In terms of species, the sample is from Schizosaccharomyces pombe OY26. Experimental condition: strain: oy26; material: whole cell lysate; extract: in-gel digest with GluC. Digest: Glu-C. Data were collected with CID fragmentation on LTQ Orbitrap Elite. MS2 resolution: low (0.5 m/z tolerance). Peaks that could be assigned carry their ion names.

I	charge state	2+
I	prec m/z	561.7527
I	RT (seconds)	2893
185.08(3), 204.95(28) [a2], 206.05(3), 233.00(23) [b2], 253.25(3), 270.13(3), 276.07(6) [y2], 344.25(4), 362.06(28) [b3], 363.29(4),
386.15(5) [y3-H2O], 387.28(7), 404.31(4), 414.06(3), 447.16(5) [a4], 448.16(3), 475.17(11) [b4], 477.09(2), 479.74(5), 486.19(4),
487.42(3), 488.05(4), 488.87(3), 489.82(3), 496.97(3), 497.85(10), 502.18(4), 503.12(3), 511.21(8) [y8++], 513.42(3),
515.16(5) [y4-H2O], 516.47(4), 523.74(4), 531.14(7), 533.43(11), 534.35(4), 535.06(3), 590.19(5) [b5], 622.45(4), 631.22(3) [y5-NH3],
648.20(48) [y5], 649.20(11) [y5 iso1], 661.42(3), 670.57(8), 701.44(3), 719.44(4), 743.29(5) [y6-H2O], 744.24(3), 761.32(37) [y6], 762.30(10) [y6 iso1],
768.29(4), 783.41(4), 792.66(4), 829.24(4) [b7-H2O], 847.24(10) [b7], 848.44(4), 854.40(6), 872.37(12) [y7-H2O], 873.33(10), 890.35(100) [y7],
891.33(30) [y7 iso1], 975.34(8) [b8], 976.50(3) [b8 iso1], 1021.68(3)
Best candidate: TMEIDEQKE
Est. probability: 0.99
Monoisotopic mass: 1121.4911 Da | Mass error: -0.2 ppm | Species: Schizosaccharomyces pombe